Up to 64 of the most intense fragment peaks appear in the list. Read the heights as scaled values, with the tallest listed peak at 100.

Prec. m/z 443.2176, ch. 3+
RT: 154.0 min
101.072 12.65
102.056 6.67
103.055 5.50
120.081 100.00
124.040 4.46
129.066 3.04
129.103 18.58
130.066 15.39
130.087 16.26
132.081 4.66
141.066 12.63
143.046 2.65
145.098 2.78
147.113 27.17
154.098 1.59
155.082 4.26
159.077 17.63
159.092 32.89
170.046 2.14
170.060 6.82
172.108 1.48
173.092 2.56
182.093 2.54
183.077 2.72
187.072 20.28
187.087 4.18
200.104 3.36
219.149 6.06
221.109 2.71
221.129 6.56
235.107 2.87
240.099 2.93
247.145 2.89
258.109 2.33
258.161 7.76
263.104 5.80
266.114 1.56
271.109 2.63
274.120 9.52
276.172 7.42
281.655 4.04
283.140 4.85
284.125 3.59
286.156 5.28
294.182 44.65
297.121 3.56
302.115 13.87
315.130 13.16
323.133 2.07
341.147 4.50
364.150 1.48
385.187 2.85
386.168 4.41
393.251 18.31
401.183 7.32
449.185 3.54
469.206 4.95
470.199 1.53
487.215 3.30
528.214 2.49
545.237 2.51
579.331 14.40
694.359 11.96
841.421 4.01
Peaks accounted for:
147.113  y1 +K
294.182  y2 +F
393.251  y3 +V
579.331  y4 +W
694.359  y5 +D
841.421  y6 +F
187.072  b2 +GE
315.130  b3 +Q
386.168  b4 +A
487.215  b5 +T
129.103  y1-H2O
130.087  y1-NH3
276.172  y2-H2O
281.655  y4-NH3(2+)
297.121  b3-H2O
469.206  b5-H2O
159.077  a2
145.098  internal AT-CO
155.082  internal AT-H2O
172.108  internal QA-CO
173.092  internal AT
200.104  internal QA
219.149  internal VF-CO
235.107  internal FD-CO
240.099  internal EQ-H2O
247.145  internal VF
258.109  internal EQ
258.161  internal WV-CO
263.104  internal FD
274.120  internal DW-CO
286.156  internal WV
302.115  internal DW
364.150  internal TFD
401.183  internal DWV
449.185  internal FDW
101.072  Q immonium
102.056  E immonium
120.081  F immonium
159.092  W immonium
Peptide call: GEQATFDWVFK (prob. 99%)
Chemical formula: C63H86N14O18; Mass error: +4.9 ppm; Backbone bonds with an ion: 9 of 10; Neutral mass: 1326.631 Da; Order not fixed by the main ion series: G1-E2

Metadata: Sampled organism(s): Homo sapiens. Experimental condition: method: Q Exactive, LC-MS/MS. Cleavage enzyme: trypsin. The technique used to fragment the peptides was HCD.